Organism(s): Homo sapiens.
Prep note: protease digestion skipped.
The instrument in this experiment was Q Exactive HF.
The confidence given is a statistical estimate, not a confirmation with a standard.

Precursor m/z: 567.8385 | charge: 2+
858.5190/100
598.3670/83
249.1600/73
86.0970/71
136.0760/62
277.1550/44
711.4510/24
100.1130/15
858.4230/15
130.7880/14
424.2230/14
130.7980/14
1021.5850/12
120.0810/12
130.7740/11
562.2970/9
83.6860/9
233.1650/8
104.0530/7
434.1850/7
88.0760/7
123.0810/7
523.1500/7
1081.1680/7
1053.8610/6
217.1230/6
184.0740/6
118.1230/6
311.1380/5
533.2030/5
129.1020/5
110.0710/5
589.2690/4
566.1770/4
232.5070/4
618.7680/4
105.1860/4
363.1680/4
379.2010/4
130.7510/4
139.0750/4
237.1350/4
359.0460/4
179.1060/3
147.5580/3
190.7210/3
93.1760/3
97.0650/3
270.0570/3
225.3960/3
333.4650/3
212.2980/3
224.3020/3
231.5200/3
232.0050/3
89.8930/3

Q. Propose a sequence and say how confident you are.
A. IYFIPRNVI
P(correct): 99%

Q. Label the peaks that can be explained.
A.
86.0970	immonium L/I
120.0810	immonium F
136.0760	immonium Y
249.1600	a2
277.1550	b2
311.1380	int(YF)
424.2230	b3
598.3670	y5
711.4510	y6
858.5190	y7
1021.5850	y8

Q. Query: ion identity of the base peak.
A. The signal at m/z 858.5190 corresponds to y7, namely the last 7 residues (FIPRNVI), charge 1+.

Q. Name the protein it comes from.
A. Lysine-specific demethylase 9 (RSBN1, Q5VWQ0), residues 675 to 683.

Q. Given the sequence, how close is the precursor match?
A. The error is +2.4 ppm, given a calculated m/z of 567.8371.